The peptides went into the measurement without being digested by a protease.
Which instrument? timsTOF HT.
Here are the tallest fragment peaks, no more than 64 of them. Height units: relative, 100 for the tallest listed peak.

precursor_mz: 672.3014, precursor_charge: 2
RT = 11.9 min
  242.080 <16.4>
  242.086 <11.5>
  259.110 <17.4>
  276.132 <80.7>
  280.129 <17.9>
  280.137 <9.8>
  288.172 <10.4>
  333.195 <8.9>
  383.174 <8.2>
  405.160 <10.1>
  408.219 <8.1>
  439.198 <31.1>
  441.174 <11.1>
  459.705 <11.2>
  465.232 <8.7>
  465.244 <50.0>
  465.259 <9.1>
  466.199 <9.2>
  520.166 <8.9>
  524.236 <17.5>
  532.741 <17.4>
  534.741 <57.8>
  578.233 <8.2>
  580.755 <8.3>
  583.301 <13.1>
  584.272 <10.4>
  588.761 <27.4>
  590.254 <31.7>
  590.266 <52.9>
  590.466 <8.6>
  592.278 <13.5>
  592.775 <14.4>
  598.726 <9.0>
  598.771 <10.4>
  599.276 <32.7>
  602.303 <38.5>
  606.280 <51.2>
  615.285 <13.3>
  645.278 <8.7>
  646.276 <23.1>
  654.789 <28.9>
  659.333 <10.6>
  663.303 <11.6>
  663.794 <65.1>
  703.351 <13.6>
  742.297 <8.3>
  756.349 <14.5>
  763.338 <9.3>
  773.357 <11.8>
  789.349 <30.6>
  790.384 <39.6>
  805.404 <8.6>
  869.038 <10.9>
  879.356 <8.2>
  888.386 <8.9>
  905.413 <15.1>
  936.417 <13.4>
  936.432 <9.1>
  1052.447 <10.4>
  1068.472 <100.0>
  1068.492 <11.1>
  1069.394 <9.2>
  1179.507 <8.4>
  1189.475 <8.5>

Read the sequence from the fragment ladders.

Converting the precursor at m/z 672.3014 (2+) to neutral mass gives 1342.588 Da.

y fragments, read from the C-terminus, starting with one water and one proton (19.018):
y2 280.129: +261.111 = a gap that may be F + N (this step gives no order)
y3 408.219: +128.090 = K
y4 465.244: +57.025 = G
y5 602.303: +137.059 = H
y6 703.351: +101.048 = T
y7 790.384: +87.033 = S
y8 905.413: +115.029 = D
y9 1068.472: +163.059 = Y
Spacing between the final y ion and MH+: 275.12 = a gap that may be F + Q, or K + M(+15.99) (this step gives no order)

b fragments, read from the N-terminus, starting with one proton (1.007):
b2 276.132: +275.125 = a gap that may be F + Q, or K + M(+15.99) (this step gives no order)
b3 439.198: +163.066 = Y
b(n) 742.297: +303.099 = residues left unassigned
b(n) 879.356: +137.059 = H

The steps fix <gap 275.125>YDSTHGK<gap 261.111>, where a mass stands for residues that they leave open.

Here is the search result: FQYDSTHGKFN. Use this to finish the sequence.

The gap of 275.125 is FQ, calculated 275.127.
The gap of 261.111 is FN, calculated 261.111.
Whole peptide: calculated 1342.594 Da, measured 1342.588.

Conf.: 0.99
Peaks accounted for: b2-NH3+ (259.110) | b2+ (276.132) | y2+ (280.129) | y3+ (408.219) | b3+ (439.198) | internal DSTH (441.174) | y4+ (465.244) | b9-NH3++ (524.236) | b9++ (532.741) | y9++ (534.741) | y10-NH3++ (590.254) | y10++ (598.771) | y5+ (602.303) | b10++ (606.280) | precursor-H2O++ (663.303) | precursor-NH3++ (663.794) | y6+ (703.351) | b6+ (742.297) | y7-NH3+ (773.357) | y7+ (790.384) | b7+ (879.356) | y8-NH3+ (888.386) | y8+ (905.413) | y9+ (1068.472) | y10-NH3+ (1179.507)